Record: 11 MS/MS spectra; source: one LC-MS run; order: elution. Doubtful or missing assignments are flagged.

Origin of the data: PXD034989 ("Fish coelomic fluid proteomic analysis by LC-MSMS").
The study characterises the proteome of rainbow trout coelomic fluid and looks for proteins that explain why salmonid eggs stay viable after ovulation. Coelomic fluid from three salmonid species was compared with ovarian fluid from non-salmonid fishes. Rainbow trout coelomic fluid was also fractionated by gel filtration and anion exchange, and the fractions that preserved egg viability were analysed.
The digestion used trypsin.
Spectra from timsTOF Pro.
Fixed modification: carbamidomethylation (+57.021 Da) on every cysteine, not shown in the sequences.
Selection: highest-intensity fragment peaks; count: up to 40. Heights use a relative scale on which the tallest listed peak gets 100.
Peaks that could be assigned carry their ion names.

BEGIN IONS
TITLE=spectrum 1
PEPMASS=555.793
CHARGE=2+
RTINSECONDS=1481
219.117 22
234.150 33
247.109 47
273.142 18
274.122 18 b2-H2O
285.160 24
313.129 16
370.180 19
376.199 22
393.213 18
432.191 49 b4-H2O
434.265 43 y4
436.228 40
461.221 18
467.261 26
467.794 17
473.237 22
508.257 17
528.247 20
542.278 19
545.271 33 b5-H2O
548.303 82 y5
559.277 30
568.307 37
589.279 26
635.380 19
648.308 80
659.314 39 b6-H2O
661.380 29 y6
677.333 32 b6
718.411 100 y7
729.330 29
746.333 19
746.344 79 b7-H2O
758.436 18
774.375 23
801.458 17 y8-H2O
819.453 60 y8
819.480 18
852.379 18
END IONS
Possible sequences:
  QYTGINSISK [firm]
Elemental formula: C48H79N13O17; Intensity explained: 45%; Order not fixed by the main ion series: Q1-Y2, S7-K10

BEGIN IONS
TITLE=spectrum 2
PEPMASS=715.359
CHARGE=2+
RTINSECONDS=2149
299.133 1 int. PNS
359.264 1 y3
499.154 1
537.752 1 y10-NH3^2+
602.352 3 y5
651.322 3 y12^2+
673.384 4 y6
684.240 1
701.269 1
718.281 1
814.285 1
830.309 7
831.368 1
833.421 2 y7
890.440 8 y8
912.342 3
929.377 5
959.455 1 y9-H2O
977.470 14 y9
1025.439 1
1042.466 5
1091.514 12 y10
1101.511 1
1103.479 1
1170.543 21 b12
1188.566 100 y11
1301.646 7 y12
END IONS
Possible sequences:
  GAIPNSGCANEVIK [firm]
Elemental formula: C59H100N18O21S; Intensity explained: 85%; Protein: Ig-like domain-containing protein (A0A8C9XT36); Order not fixed by the main ion series: G1-A2, N10-E11, I13-K14

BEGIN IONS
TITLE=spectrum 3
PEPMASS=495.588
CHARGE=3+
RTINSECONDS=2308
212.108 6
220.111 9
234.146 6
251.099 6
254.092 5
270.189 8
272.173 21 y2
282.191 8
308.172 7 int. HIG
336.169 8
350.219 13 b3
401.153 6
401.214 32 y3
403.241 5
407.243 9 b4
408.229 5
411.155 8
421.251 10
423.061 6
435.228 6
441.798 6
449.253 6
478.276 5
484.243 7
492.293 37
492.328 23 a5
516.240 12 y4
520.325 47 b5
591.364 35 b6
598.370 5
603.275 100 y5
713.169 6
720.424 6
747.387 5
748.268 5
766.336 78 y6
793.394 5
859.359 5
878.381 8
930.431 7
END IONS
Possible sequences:
  VHIGLAQYSDEPR [firm]
Elemental formula: C65H101N19O21; Intensity explained: 64%; Protein: VWFA domain-containing protein (A0A8C9XHF1); Order not fixed by the main ion series: V1-I3, P12-R13

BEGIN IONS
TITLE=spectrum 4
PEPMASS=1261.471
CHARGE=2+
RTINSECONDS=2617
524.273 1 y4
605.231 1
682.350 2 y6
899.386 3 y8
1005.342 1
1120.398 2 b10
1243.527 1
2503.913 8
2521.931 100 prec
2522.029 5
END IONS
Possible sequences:
  DCVDGSDEQNCVDEGCSATEFK [tentative]

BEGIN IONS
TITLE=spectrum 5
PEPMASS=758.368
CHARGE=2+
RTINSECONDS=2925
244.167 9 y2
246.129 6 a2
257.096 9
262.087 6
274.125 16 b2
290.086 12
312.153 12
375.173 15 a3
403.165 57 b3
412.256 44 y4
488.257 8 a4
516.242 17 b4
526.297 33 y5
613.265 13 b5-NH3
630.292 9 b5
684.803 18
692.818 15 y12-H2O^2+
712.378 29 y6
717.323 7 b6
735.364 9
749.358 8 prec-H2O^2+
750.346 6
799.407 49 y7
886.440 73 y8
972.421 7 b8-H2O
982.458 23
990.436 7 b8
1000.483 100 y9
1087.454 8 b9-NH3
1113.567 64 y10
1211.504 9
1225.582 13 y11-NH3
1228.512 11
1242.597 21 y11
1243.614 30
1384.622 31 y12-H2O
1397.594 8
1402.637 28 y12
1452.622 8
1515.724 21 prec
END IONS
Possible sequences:
  LCELNSSWNPAPK [firm]
Elemental formula: C66H102N18O21S; Intensity explained: 81%; Protein: C3/C5 convertase (LOC116064868, A0A8C9YEC5); Order not fixed by the main ion series: P10-A11, P12-K13

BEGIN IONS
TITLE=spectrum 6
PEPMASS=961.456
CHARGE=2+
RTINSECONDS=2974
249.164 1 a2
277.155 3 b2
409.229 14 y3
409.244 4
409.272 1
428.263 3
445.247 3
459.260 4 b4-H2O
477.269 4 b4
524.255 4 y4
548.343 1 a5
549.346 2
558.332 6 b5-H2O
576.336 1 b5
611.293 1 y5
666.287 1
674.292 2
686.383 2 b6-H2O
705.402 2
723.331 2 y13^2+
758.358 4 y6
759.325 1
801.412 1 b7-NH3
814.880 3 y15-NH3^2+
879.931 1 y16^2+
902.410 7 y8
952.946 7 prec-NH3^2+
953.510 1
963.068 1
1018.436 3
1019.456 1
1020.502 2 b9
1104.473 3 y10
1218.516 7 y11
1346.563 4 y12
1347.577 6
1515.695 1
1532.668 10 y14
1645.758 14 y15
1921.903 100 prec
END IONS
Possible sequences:
  YLLSVQNSDGSFSDPHR [firm]
Elemental formula: C83H124N24O29; Intensity explained: 86%; Protein: Complement C4B (Chido/Rodgers blood group) (c4b, A0A8D0CMF4); Order not fixed by the main ion series: S8-D9, G10-S11, P15-R17

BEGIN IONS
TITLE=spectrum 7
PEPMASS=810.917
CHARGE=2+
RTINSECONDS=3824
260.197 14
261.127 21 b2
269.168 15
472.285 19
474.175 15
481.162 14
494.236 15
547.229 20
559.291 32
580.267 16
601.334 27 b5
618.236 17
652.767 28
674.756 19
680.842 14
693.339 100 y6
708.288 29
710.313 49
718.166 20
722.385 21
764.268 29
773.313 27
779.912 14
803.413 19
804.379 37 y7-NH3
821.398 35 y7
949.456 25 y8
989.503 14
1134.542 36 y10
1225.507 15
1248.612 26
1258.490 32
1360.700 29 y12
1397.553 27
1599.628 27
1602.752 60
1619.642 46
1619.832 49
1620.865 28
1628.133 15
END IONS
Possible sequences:
  IM[Oxidation]ILNAQQPNGMFK [good]
Elemental formula: C71H117N19O20S2; Intensity explained: 28%; Protein: Complement C3-like (LOC116042833, A0A8C9X1I5); Order not fixed by the main ion series: I1-M2, P9-K14

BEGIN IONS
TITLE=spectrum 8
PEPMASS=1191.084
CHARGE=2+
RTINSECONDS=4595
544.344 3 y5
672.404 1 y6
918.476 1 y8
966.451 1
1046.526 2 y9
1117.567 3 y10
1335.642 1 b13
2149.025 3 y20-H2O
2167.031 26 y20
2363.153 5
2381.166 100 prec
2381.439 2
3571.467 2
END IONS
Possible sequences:
  LTPYTDSSTGQLAQDMQLLGNK [good]
Elemental formula: C101H165N27O37S; Intensity explained: 94%; Protein: Apolipoprotein Eb (apoeb, A0A8D0A7W0); Order not fixed by the main ion series: L1-T2, P3-L12, D15-M16, L18-K22

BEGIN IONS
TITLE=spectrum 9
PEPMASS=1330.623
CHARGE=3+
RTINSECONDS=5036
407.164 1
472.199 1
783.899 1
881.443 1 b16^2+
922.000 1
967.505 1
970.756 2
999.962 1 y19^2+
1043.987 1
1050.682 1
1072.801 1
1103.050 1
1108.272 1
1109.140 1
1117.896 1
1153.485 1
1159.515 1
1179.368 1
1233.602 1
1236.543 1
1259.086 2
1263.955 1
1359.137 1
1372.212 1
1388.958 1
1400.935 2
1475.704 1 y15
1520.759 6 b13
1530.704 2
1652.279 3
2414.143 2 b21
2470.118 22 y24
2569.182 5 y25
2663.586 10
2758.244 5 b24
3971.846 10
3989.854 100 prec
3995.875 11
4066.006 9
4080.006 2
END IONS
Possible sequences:
  VMSVCLPDKDYIVPSGTECYVTGWGETQGTGGEGVLK [tentative]

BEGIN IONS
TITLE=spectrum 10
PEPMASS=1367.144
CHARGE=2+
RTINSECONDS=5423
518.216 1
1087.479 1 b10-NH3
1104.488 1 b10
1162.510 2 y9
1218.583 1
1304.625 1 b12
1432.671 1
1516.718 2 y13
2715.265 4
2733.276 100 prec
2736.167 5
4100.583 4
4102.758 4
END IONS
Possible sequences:
  YAEENNGINVLSGPIFDYNYDGLR [tentative]

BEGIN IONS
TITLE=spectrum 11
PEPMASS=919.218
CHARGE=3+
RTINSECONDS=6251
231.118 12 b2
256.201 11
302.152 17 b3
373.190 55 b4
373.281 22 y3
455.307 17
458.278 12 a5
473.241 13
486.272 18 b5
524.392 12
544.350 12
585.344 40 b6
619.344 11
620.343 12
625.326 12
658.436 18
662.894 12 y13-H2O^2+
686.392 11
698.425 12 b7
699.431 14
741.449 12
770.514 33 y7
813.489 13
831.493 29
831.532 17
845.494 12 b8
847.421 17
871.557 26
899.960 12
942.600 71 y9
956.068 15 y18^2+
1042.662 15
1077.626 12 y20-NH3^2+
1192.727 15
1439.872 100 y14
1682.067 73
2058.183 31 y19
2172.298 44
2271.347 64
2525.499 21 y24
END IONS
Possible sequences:
  MVAAIVLFETKLPMGLVTALANVLLK [good]
Elemental formula: C129H223N29O32S2; Intensity explained: 51%; Protein: Vitellogenin-2-like (LOC116055327, A0A8D0B0Y1); Order not fixed by the main ion series: M1-V2, E9-L12, P13-V17, T18-A19, L20-V23, L24-K26